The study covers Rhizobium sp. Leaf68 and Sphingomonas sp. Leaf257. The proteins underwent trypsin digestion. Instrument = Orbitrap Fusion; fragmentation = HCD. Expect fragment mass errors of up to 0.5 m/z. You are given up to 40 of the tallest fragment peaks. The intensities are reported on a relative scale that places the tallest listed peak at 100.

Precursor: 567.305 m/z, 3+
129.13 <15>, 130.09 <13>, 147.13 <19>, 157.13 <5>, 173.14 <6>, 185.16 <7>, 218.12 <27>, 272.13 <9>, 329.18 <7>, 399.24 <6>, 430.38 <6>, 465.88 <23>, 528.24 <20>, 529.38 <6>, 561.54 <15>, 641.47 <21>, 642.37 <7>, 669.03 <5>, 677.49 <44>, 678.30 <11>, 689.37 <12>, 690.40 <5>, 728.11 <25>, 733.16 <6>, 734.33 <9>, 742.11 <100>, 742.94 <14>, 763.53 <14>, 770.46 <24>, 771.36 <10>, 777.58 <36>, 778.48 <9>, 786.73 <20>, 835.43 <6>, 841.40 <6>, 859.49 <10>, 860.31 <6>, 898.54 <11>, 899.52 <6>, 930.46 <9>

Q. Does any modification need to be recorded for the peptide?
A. No, there is none to report.

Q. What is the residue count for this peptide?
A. 15 residues in total.

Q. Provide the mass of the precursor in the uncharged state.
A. Computed: 1698.893 Da. Method: (m/z − 1.00728) × 3.

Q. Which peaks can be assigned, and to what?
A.
147.13  y1
218.12  y2
689.37  y6
859.49  y8
430.38  y8(2+)
930.46  y9
465.88  y9(2+)
399.24  b3
528.24  b4
641.47  b5
770.46  b6
841.40  b7
898.54  b8
677.49  b12(2+)
742.11  b13(2+)
777.58  b14(2+)
329.18  y3-H2O
763.53  y14-H2O(2+)
129.13  a1 or y1-H2O
561.54  prec-H2O(3+)
529.38  b4 M+1
690.40  y6 M+1
771.36  b6 M+1
860.31  y8 M+1
899.52  b8 M+1

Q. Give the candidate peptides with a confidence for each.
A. RIEELEAGIARDEAK (99%)

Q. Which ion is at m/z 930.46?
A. The peak at m/z 930.46 is assigned to y9, which represents the last 9 residues (AGIARDEAK), charge 1+.

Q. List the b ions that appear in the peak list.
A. b3, b4, b5, b6, b7, b8, b12, b13 and b14.

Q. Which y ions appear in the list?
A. y1, y2, y6, y8 and y9.

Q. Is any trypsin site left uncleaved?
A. 2 (after R1 and R11).